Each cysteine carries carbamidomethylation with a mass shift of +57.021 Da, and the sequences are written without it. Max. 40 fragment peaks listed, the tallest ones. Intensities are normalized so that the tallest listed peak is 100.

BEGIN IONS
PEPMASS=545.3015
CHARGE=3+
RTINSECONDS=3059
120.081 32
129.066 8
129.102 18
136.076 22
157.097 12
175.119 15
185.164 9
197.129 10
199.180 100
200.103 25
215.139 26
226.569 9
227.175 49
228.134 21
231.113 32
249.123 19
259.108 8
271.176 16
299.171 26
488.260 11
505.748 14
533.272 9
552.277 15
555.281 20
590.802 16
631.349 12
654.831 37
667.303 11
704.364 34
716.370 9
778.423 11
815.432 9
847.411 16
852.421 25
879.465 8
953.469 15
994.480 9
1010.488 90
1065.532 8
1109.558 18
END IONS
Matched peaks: y1 175.119 | y4 552.277 | y5 667.303 | y7 852.421 | y8 953.469 | y9 1010.488 | y9^2 505.748 | y10 1109.558 | y10^2 555.281 | y11^2 590.802 | y13^2 654.831 | y14^2 704.364 | b2 227.175 | a2 199.180 | internal GA 129.066 | internal VG-28 129.102 | internal VG 157.097 | internal GAA 200.103 | internal VGA 228.134 | internal TF-18 231.113 | internal TF 249.123 | internal VGAA 299.171 | immonium F 120.081
Ranking:
- LLVGAAVGTGKDTFER, 99%
Modified residues: none
Chemical formula: C72H120N20O23
Monoisotopic mass: 1632.8835 Da
Precursor mass error: -0.5 ppm
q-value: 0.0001
From protein: Inosine-5'-monophosphate dehydrogenase (guaB, H9UAF1)
Measured neutral mass: 1632.883 Da
Residues whose order the peaks leave open: G4-A5, G10-K11, T13-E15

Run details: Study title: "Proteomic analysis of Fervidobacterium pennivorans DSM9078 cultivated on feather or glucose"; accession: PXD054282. Sample organism: Fervidobacterium pennivorans DSM 9078. Sample details: strain: DSM 9078; genome: CP003260. Proteins were subjected to digestion with trypsin. The instrument in this experiment was Orbitrap Exploris 480.